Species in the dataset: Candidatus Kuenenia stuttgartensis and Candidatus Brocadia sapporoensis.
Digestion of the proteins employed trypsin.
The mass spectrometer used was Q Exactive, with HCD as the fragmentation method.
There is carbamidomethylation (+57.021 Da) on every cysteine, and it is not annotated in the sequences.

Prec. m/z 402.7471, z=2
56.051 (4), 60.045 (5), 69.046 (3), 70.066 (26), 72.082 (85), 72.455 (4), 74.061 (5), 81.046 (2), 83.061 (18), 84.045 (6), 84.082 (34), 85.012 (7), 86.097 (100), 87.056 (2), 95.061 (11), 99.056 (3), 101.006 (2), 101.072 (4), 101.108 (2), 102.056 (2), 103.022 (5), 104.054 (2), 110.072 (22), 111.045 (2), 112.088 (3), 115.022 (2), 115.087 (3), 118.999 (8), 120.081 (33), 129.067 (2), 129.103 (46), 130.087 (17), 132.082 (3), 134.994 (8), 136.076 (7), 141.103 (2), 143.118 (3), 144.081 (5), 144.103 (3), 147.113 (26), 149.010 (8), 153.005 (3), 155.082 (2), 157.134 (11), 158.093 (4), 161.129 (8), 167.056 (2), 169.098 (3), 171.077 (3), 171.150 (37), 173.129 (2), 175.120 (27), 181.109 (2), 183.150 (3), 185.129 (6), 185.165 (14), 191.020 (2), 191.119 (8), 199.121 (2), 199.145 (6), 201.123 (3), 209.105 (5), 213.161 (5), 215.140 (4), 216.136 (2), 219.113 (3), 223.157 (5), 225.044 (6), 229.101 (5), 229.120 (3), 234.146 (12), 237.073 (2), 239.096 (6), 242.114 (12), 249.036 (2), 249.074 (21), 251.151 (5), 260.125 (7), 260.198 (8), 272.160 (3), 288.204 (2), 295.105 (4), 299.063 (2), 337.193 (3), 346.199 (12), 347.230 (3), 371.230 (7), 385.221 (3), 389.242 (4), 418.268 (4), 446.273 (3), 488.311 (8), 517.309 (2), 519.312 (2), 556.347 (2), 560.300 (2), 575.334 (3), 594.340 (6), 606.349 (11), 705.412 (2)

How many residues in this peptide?
It has 8 residues.

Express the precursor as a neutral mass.
Result 803.480 Da; calc: (m/z − 1.00728) × 2.

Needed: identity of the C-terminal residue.
K, that is, lysine.

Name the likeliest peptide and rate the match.
1) VVSTALSK (0.99)

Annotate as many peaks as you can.
147.113 = y1; 234.146 = y2; 347.230 = y3; 418.268 = y4; 519.312 = y5; 606.349 = y6; 705.412 = y7; 199.145 = b2; 129.103 = y1-H2O; 130.087 = y1-NH3; 216.136 = y2-H2O; 201.123 = y4-NH3²⁺; 171.150 = a2; 242.114 = internal-STA-H2O; 260.125 = internal-STA; 272.160 = internal-ALS; 60.045 = immonium S; 72.082 = immonium V; 74.061 = immonium T; 84.082 = immonium K-NH3; 86.097 = immonium L/I; 101.108 = immonium K

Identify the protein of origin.
Threonine synthase (thrC, Q1PUL7, Kuenenia stuttgartiensis), residues 121 to 128.